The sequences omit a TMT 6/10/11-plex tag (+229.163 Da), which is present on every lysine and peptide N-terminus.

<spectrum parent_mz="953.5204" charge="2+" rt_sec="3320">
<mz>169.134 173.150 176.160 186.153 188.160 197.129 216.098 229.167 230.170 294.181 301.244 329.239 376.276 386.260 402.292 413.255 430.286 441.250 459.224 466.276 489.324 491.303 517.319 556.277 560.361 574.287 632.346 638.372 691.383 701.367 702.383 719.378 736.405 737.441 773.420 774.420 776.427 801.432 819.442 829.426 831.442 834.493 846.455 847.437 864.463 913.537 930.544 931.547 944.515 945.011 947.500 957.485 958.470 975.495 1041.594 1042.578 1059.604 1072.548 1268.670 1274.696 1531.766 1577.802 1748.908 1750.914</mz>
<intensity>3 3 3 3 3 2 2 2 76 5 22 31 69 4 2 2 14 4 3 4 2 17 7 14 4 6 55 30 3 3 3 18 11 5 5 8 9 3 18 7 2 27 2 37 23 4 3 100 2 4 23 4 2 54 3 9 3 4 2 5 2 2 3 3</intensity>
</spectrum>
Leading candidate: VTSDSQQPPVFDK (0.99)
PTMs: only the fixed ones
Chemical formula: C79[13C]8H138N18[15N]2O27
Calculated monoisotopic mass: 1905.0249 Da
Backbone bonds with an ion: 12 of 12
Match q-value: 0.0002
Protein: Titin (sls, Q9I7U4)
Species: Drosophila melanogaster
Precursor neutral mass: 1905.026 Da
Residues whose order the peaks leave open: none
What each peak is:
int(PV-CO) 169.134
int(PV) 197.129
int(SQ) 216.098
cleaved tag 230.170
int(PPV) 294.181
a1+ 301.244
b1+ 329.239
y1+ 376.276
a2+ 402.292
b2+ 430.286
int(PPVF) 441.250
int(PVFD) 459.224
y6++ 466.276
a3+ 489.324
y2+ 491.303
b3+ 517.319
int(PPVFD) 556.277
b4+ 632.346
y3+ 638.372
a5+ 691.383
b5-H2O+ 701.367
b5+ 719.378
y4+ 737.441
a6+ 819.442
b6-H2O+ 829.426
y5+ 834.493
b6+ 847.437
y6-H2O+ 913.537
y6+ 931.547
parent-H2O++ 944.515
parent-NH3++ 945.011
a7+ 947.500
b7-H2O+ 957.485
b7-NH3+ 958.470
b7+ 975.495
y7-H2O+ 1041.594
y7-NH3+ 1042.578
y7+ 1059.604
b8+ 1072.548
b10+ 1268.670
y9+ 1274.696
y12+ 1577.802

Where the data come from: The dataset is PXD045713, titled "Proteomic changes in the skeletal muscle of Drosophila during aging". The sample originates from Drosophila melanogaster. Recorded for this sample: run type: fraction series; strain: w1118; material: thorax (skeletal muscle), male; mixed conditions: age 1 week and 8 weeks; fraction: 15. Enzyme: trypsin. The instrument in this experiment was Orbitrap Fusion; ions were fragmented by HCD.